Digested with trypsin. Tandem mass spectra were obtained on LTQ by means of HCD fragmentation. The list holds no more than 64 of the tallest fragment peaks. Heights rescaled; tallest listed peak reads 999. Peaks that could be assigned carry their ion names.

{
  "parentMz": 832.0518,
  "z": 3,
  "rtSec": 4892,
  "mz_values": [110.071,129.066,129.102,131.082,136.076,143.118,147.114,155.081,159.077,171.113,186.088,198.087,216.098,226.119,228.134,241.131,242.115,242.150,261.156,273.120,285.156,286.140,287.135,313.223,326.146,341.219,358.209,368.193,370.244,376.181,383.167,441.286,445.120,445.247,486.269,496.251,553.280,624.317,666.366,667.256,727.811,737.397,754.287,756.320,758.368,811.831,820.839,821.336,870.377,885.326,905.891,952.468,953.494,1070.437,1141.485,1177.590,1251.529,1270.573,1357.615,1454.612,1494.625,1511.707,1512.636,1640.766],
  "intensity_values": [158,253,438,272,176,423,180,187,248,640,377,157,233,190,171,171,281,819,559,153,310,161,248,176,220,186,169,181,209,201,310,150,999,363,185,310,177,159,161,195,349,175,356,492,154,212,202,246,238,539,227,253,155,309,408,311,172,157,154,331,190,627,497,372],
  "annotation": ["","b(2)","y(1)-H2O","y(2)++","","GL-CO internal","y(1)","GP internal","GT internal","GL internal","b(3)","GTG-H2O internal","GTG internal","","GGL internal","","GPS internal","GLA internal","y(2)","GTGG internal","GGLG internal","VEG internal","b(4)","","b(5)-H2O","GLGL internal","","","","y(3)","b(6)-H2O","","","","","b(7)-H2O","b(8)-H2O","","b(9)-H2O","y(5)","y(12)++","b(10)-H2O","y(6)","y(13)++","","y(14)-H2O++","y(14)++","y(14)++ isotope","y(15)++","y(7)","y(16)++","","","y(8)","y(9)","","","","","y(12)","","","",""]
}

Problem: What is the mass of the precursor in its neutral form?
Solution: Evaluating 3 × (m/z − 1.00728) gives 2493.134 Da.

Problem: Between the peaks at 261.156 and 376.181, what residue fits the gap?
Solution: Here the gap is 115.025, a match for aspartate (D) with its residue mass of 115.027.

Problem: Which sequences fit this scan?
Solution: GAGTGGLGLAVEGPSEAK(+57.02)MSC(+57.02)MDNK
Reliability: 0.90

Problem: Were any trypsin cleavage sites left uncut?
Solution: Missed cleavages: none.